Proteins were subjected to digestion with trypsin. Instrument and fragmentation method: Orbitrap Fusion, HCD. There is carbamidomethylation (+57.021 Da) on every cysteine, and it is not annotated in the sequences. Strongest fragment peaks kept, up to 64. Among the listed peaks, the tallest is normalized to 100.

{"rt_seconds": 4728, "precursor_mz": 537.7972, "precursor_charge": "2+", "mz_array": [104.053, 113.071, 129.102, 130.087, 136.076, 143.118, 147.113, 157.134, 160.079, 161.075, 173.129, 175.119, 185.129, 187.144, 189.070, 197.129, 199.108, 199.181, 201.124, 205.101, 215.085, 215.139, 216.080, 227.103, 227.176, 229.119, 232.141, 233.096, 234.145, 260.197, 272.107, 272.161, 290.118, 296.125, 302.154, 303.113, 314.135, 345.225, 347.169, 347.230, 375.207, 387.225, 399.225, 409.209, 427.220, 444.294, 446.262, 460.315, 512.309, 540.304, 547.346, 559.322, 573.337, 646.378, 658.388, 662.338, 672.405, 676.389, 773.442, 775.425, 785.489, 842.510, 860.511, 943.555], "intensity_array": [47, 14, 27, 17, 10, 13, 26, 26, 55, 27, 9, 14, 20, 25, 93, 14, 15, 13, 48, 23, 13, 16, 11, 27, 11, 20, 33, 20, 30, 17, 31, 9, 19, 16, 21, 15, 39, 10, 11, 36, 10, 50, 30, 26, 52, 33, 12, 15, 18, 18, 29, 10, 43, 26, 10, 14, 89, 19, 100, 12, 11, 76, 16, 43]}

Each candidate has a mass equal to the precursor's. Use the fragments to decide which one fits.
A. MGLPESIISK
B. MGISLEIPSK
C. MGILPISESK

A, that is, MGLPESIISK. Matched ions (b and y): 11 for A, 7 for B and 7 for C.

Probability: 0.99
Interpreted peaks: 104.05 = immonium M, 129.10 = y1-H2O, 130.09 = y1-NH3, 147.11 = y1, 161.08 = a2, 189.07 = b2, 234.15 = y2, 296.13 = internal PES-H2O, 302.15 = b3, 314.14 = internal PES, 347.23 = y3, 387.23 = y7++, 427.22 = internal LPES, 460.32 = y4, 540.30 = internal PESII, 547.35 = y5, 676.39 = y6, 773.44 = y7, 943.56 = y9
Likely interfering peptide: MTGIVEVIGR (2+, m/z 537.80): 175.12 = y1, 232.14 = y2, 233.10 = b2, 290.12 = b3, 345.23 = y3, 444.29 = y4, 573.34 = y5, 672.41 = y6, 785.49 = y7, 842.51 = y8